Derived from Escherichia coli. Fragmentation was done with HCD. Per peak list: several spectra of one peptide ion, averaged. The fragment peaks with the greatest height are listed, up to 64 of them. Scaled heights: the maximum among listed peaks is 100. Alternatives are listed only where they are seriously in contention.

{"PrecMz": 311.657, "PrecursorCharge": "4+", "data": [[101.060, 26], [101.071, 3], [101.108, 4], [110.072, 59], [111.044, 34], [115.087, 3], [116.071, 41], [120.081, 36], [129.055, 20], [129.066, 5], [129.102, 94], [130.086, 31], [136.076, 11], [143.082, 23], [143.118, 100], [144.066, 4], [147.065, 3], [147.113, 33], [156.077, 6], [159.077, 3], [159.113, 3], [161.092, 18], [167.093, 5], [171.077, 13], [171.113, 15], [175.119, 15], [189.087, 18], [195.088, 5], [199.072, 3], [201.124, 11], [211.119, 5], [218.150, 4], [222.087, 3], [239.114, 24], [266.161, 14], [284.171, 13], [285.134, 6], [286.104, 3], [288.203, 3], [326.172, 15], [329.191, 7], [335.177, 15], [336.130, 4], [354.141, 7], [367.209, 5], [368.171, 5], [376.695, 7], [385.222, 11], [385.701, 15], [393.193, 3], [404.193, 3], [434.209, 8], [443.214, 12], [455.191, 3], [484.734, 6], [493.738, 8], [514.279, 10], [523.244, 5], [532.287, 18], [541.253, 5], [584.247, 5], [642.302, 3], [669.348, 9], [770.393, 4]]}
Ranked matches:
* AVSTDTHFTHK | 0.99
Modifications: none | Elemental formula: C54H82N16O18 | Calculated monoisotopic mass: 1242.5993 Da | Share of listed intensity explained: 71% | Source protein: Alkyl hydroperoxide reductase C (ahpC, P0AE08) | Stretches of unproven order: A1-V2
Assignments: 101.108 is imm(K); 110.072 is imm(H); 120.081 is imm(F); 129.102 is y1-H2O; 130.086 is y1-NH3; 143.118 is a2; 147.113 is y1; 161.092 is int(ST-CO); 171.077 is int(ST-H2O); 171.113 is b2; 189.087 is int(ST); 211.119 is int(TH-CO); 239.114 is int(TH); 266.161 is y2-H2O; 284.171 is y2; 285.134 is int(HF); 326.172 is y5-H2O++; 335.177 is y5++; 336.130 is int(DTH-H2O); 354.141 is int(DTH); 367.209 is y3-H2O; 376.695 is y6-H2O++; 385.222 is y3; 385.701 is y6++; 434.209 is y7-H2O++; 443.214 is y7++; 455.191 is int(TDTH); 484.734 is y8-H2O++; 493.738 is y8++; 514.279 is y4-H2O; 523.244 is int(HFTH); 532.287 is y4; 669.348 is y5; 770.393 is y6